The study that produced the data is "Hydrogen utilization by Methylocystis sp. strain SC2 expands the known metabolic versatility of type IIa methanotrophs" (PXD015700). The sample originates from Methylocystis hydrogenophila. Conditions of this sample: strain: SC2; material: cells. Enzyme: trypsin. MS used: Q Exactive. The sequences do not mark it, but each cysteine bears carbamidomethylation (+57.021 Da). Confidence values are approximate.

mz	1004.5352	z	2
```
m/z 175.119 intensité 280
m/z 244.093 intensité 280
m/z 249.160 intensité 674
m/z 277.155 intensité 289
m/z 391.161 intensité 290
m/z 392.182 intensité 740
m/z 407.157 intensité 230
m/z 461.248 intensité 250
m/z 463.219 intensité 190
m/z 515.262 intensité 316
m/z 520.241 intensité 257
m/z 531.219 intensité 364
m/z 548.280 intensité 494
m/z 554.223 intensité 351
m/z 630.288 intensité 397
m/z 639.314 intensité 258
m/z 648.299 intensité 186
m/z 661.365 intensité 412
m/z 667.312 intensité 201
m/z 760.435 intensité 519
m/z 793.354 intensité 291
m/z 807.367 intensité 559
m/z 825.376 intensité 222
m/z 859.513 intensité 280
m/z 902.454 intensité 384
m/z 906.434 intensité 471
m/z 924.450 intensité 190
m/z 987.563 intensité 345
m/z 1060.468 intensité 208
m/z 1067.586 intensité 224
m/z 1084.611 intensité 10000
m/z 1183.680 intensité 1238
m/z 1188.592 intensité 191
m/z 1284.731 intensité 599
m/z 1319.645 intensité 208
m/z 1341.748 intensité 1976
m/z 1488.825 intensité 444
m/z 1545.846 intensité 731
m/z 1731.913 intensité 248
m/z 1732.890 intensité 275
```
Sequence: YIDAGFGTVPGAVVLSAQSR
Match confidence: 90%
Chemical formula: C90H142N24O28 | Theoretical neutral mass: 2007.0425 Da | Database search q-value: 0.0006 | Observed mass: 2007.056 Da | Order taken from the database: Y1-I2, G11-A12, A17-S19
Assigned peaks: y1 175.119 | int DAG 244.093 | a2 249.160 | b2 277.155 | int DAGF 391.161 | b3 392.182 | y4 461.248 | b4 463.219 | b5 520.241 | y5 548.280 | a6 639.314 | y6 661.365 | b6 667.312 | y7 760.435 | b8-H2O 807.367 | b8 825.376 | y8 859.513 | b9-H2O 906.434 | b9 924.450 | y10 987.563 | y11-NH3 1067.586 | y11 1084.611 | y12 1183.680 | y13 1284.731 | y14 1341.748 | y15 1488.825 | y16 1545.846 | y18 1731.913